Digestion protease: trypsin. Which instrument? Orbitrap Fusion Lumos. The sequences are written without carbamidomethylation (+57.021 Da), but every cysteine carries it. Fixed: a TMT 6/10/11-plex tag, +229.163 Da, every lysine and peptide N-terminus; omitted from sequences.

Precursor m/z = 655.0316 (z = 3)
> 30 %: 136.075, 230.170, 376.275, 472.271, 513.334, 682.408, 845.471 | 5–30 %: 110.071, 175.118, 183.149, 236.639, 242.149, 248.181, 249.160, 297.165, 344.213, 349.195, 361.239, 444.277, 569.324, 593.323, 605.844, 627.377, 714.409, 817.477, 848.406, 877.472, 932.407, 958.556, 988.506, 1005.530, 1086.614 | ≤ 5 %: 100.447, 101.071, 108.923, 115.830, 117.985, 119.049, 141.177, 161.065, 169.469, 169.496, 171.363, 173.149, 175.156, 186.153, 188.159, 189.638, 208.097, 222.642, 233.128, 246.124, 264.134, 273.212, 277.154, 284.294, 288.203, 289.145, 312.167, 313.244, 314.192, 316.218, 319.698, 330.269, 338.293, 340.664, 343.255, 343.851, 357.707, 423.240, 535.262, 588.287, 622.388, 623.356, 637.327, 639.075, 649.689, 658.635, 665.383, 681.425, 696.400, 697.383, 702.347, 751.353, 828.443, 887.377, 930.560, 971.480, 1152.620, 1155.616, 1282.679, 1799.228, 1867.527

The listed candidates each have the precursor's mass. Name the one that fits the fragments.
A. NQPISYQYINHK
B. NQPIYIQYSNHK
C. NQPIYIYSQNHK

Option B, NQPIYIQYSNHK. Matched ions (b and y): 8 for A, 15 for B and 11 for C.

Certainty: 99%
Identified fragments: 376.28: y1; 513.33: y2; 627.38: y3; 314.19: y3 2+; 714.41: y4; 357.71: y4 2+; 877.47: y5; 1005.53: y6; 344.21: b1; 472.27: b2; 569.32: b3; 682.41: b4; 845.47: b5; 958.56: b6; 1086.61: b7; 696.40: y4-H2O; 697.38: y4-NH3; 349.20: y4-NH3 2+; 988.51: y6-NH3; 665.38: b4-NH3; 828.44: b5-NH3; 316.22: a1; 444.28: a2; 817.48: a5; 930.56: a6; 242.15: int IQ; 249.16: int IY-CO; 277.15: int IY; 101.07: Imm-Q; 110.07: Imm-H; 136.08: Imm-Y; 230.17: cleaved tag